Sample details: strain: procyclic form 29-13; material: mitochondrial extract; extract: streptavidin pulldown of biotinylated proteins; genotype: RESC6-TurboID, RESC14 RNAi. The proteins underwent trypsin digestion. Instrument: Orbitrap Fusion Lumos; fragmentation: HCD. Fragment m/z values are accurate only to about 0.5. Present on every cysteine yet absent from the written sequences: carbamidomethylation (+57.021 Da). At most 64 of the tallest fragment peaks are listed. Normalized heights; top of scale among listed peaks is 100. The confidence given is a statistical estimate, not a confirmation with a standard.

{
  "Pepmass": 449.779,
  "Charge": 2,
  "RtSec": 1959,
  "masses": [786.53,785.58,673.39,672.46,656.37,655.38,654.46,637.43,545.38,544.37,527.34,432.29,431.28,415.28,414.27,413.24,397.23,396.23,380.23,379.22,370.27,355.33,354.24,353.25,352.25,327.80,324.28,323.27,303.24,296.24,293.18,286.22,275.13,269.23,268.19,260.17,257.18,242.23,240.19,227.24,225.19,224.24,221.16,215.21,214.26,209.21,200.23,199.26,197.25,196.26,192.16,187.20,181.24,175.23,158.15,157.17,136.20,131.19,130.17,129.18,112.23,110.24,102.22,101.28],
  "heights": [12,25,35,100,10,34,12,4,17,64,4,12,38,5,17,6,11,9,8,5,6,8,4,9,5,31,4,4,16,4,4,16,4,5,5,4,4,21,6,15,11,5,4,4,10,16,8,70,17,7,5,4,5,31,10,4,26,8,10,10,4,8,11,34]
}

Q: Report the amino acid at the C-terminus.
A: R, that is, arginine.

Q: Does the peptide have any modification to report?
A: No modification to report.

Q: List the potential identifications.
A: LLQIQQR
Posterior probability: 99%

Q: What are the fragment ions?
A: 175.23 = y1; 303.24 = y2; 431.28 = y3; 544.37 = y4; 672.46 = y5; 785.58 = y6; 227.24 = b2; 355.33 = b3; 157.17 = y1-H2O; 158.15 = y1-NH3; 286.22 = y2-NH3; 413.24 = y3-H2O; 414.27 = y3-NH3; 527.34 = y4-NH3; 654.46 = y5-H2O; 655.38 = y5-NH3; 209.21 = b2-H2O; 199.26 = a2; 415.28 = y3-NH3 iso1; 432.29 = y3 iso1; 545.38 = y4 iso1; 656.37 = y5-NH3 iso1; 673.39 = y5 iso1; 786.53 = y6 iso1

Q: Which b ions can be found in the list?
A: b2 and b3.